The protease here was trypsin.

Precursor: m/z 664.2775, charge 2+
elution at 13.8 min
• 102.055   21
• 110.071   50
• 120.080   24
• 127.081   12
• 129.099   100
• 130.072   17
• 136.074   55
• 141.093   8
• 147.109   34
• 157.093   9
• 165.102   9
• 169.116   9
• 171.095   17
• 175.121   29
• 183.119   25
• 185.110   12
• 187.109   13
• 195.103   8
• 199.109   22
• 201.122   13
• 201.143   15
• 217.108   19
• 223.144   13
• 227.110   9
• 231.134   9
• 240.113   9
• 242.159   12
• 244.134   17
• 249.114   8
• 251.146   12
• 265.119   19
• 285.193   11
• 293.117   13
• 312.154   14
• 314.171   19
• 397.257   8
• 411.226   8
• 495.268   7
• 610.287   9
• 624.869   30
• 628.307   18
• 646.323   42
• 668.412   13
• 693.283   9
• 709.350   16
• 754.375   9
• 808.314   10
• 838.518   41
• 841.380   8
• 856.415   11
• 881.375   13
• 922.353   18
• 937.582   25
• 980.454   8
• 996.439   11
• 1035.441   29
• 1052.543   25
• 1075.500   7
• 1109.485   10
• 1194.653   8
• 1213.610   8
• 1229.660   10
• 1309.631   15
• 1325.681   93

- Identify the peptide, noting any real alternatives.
  YELNDEEMER [99%]

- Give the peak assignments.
  102.055 imm. E, 136.074 imm. Y, 175.121 y1, 265.119 a2, 293.117 b2, 693.283 y5, 808.314 y6, 922.353 y7, 1035.441 y8

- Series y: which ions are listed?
  y1, y5, y6, y7 and y8.

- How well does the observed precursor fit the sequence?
  m/z (calc) = 664.2772; error = +0.5 ppm.

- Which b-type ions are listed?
  b2.

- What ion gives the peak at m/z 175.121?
  The peak at m/z 175.121 is assigned to y1, which represents the last residue (R), charge 1+.